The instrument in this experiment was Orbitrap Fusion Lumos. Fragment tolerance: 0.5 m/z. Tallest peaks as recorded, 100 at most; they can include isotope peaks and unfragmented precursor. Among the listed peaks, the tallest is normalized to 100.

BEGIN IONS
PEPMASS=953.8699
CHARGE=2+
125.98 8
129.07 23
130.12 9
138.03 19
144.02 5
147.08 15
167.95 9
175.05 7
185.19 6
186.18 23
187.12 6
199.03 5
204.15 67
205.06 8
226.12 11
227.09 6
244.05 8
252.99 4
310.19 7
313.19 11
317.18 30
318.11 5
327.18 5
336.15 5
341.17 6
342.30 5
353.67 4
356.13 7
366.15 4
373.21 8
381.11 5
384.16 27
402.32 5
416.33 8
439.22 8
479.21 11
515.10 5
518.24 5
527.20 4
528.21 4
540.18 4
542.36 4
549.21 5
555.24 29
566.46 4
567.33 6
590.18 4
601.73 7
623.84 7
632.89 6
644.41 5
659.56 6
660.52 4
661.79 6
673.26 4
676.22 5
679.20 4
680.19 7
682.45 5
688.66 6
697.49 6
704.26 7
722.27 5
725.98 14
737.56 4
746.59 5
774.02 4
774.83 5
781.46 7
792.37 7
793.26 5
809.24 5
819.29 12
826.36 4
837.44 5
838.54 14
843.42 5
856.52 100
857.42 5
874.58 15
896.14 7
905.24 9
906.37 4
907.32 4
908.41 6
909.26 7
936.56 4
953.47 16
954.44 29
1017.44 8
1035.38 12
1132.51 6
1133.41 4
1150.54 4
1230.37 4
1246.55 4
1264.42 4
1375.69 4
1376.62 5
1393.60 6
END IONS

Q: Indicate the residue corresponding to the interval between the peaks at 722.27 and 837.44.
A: It works out to 115.17, which fits aspartate (D) (residue mass 115.03).

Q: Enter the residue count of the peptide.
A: 16 residues in total.

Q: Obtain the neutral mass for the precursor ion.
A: 1905.725 Da, obtained as 2 × (m/z − 1.00728).

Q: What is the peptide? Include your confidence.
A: ENDPEHDES[Phospho]DNEVLGK (firm, 99%)

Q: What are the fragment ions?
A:
  204.15 y2
  317.18 y3
  186.18 y2-H2O
  129.07 y1-H2O
  147.08 y1
  725.98 y13-H3PO4^2
  819.29 b7-H2O
  1035.38 b9-H3PO4
  226.12 b2-H2O
  905.24 precursor-H3PO4^2
  439.22 b4-NH3
  416.33 y4
  244.05 b2
  704.26 b6-H2O
  341.17 b3-H2O
  1393.60 b12-H3PO4
  809.24 a7
  722.27 b6
  837.44 b7
  843.42 y8-H3PO4
  1264.42 b11-H3PO4
  1150.54 b10-H3PO4
  1230.37 b10-H2O

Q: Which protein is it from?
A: Oxysterol-binding protein-related protein 8 (Osbpl8, B9EJ86), residues 334 to 349.